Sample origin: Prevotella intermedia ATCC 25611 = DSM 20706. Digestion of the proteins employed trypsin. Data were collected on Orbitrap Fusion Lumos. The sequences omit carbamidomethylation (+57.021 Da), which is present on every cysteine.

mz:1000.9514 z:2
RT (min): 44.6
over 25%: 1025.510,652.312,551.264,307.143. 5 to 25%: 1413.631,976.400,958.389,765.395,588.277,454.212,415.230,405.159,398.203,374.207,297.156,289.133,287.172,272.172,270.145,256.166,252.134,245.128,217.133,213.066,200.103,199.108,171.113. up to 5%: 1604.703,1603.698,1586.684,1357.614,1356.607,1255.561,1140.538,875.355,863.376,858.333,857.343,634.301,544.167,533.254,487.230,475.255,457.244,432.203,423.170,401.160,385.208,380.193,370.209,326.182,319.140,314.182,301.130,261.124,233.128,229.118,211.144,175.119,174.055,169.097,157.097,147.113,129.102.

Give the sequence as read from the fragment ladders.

The precursor appears at m/z 1000.9514 with charge 2+; its neutral mass is 1999.888 Da.

Stepping through the y ions from the C-terminus, beginning from water plus a proton (19.018):
y1 147.113: +128.095 = K
y2 307.143: +160.030 = C(+57.02)
y3 454.212: +147.069 = F
y4 551.264: +97.052 = P
y5 652.312: +101.048 = T
y6 765.395: +113.083 = L/I
y8 1025.510: +260.115 = a gap that may be L/I + M(+15.99), or P + Y (this step gives no order)
y9 1140.538: +115.028 = D
y10 1255.561: +115.023 = D
y11 1356.607: +101.046 = T
y12 1413.631: +57.024 = G
y13 1603.698: +190.067 = W(+3.99)
Spacing between the final y ion and MH+: 397.20 = an open gap

The b-ion series, read from the N-terminus, with a start of 1.007 (one proton):
b2 199.108: +198.101 = a gap that may be P + T (this step gives no order)
b3 270.145: +71.037 = A
b4 398.203: +128.058 = Q
b5 588.277: +190.074 = W(+3.99)
b(n) 976.400: +388.123 = an open gap

What the steps support is <198.101>AQW(kyn)GTDD<260.115>LTPFCK; they leave the rest open. L stands for leucine or isoleucine, which have the same mass.

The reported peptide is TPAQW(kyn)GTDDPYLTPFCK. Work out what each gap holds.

198.101 = TP (calculated 198.100)
260.115 = PY (calculated 260.116)
Peptide mass: 1999.899 Da (calculated).

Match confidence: 0.90
Fragment ions: 147.11 -> y1, 307.14 -> y2, 454.21 -> y3, 551.26 -> y4, 652.31 -> y5, 765.40 -> y6, 1025.51 -> y8, 1140.54 -> y9, 1255.56 -> y10, 1356.61 -> y11, 1413.63 -> y12, 1603.70 -> y13, 199.11 -> b2, 270.15 -> b3, 398.20 -> b4, 588.28 -> b5, 976.40 -> b9, 129.10 -> y1-H2O, 289.13 -> y2-H2O, 533.25 -> y4-H2O, 634.30 -> y5-H2O, 1586.68 -> y13-NH3, 252.13 -> b3-H2O, 380.19 -> b4-H2O, 958.39 -> b9-H2O, 171.11 -> a2, 370.21 -> a4, 169.10 -> internal PA, 200.10 -> internal AQ, 217.13 -> internal PF-CO, 233.13 -> internal PY-CO, 245.13 -> internal PF, 261.12 -> internal PY, 297.16 -> internal PAQ, 319.14 -> internal QW(kyn), 374.21 -> internal PYL, 405.16 -> internal PFC, 475.26 -> internal PYLT, 487.23 -> internal PAQW(kyn), 1357.61 -> y11 isotope, 1604.70 -> y13 isotope